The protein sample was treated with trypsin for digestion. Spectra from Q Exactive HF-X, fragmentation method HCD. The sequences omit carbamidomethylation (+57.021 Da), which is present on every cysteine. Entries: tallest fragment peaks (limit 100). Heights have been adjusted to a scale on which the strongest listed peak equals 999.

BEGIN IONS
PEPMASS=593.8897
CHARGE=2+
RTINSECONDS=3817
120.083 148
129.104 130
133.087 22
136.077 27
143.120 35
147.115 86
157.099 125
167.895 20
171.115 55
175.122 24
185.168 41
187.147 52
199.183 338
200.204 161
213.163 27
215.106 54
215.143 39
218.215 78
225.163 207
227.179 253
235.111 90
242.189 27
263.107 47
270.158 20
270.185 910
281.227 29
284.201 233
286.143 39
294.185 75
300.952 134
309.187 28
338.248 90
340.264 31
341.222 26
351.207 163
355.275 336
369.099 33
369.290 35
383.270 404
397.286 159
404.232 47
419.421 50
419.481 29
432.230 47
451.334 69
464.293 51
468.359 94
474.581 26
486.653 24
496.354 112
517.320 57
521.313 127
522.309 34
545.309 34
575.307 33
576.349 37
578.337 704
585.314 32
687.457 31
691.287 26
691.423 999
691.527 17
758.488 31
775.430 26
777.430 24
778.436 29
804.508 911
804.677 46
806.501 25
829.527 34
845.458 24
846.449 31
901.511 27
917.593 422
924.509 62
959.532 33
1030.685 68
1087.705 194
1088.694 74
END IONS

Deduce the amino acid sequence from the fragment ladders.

Neutral mass 1185.765 Da (precursor m/z 593.8897, 2+).

y series, reading in from the C-terminus, initial value water plus a proton (19.018):
y1 147.115: +128.097 = K
y2 294.185: +147.070 = F
y3 351.207: +57.022 = G
y4 464.293: +113.086 = L/I
y5 521.313: +57.020 = G
y6 578.337: +57.024 = G
y7 691.423: +113.086 = L/I
y8 804.508: +113.085 = L/I
y9 917.593: +113.085 = L/I
y10 1030.685: +113.092 = L/I
y11 1087.705: +57.020 = G
The gap from the last y ion to the whole peptide (MH+) is 99.07, which corresponds to V

Series: b; read from: N-terminus; start: a proton (1.007):
b? 157.099: +156.092 = a gap consistent with R, or G + V
b? 270.185: +113.086 = L/I
b? 383.270: +113.085 = L/I
b? 496.354: +113.084 = L/I

VGLLIIGGLGFK matches; calculated mass 1185.749 Da. The masses do not tell L from I, so that choice is not read from the ladders.

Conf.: 0.99
Fragment matches:
- immonium F, 120.083
- a2, 129.104
- GL-CO internal, 143.120
- y1, 147.115
- b2, 157.099
- GL internal, 171.115
- LL-CO internal, 199.183
- LL internal, 227.179
- a3, 242.189
- b3, 270.185
- GLL internal, 284.201
- y2, 294.185
- LLI internal, 340.264
- IIGG internal, 341.222
- y3, 351.207
- a4, 355.275
- b4, 383.270
- GLLI internal, 397.286
- y4, 464.293
- a5, 468.359
- b5, 496.354
- y5, 521.313
- y6, 578.337
- y7, 691.423
- y8, 804.508
- y9, 917.593
- y10, 1030.685
- y11, 1087.705